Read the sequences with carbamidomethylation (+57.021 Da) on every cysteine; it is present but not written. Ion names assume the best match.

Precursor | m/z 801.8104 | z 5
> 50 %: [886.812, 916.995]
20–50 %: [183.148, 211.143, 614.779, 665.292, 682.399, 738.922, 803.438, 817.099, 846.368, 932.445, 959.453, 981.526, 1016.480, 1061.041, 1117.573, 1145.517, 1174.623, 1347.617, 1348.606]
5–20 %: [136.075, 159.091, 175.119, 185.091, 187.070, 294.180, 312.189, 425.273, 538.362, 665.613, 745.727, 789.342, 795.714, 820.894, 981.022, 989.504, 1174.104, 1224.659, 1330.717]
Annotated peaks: y1 = 175.119 | y6 = 682.399 | y13++ = 738.922 | y16++ = 916.995 | y17++ = 981.022 | y18++ = 1061.041 | y19++ = 1117.573 | y21++ = 1224.659 | y23+++ = 886.812 | b6 = 789.342 | b7 = 846.368 | b8 = 959.453 | b9 = 1016.480 | b10 = 1145.517 | b12 = 1347.617 | b11-H2O++ = 614.779 | b15-H2O++ = 820.894 | PL-CO internal = 183.148 | GE internal = 187.070 | PL internal = 211.143 | TPL-H2O internal = 294.180 | TPL internal = 312.189 | PLTI internal = 425.273 | immonium Y = 136.075 | y17++ 13C = 981.526
Match: RPYEDQGLGETTPLTIICQPMQPLRVNSQPGPQKR - 90%
Theoretical neutral mass: 4004.0360 Da
Matched intensity: 70%
Cleavages seen: 14 of 34
Precursor neutral mass: 4004.016 Da

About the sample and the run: Organism(s): Homo sapiens. Experimental condition: extract: whole proteome; method: triplex SILAC (light/medium/heavy), basic reversed-phase fractionation, Q Exactive; silac mix: light lenalidomide 1 uM, medium lenalidomide 10 uM, heavy DMSO; fraction: 23. enzyme=trypsin. MS/MS fragmentation: HCD.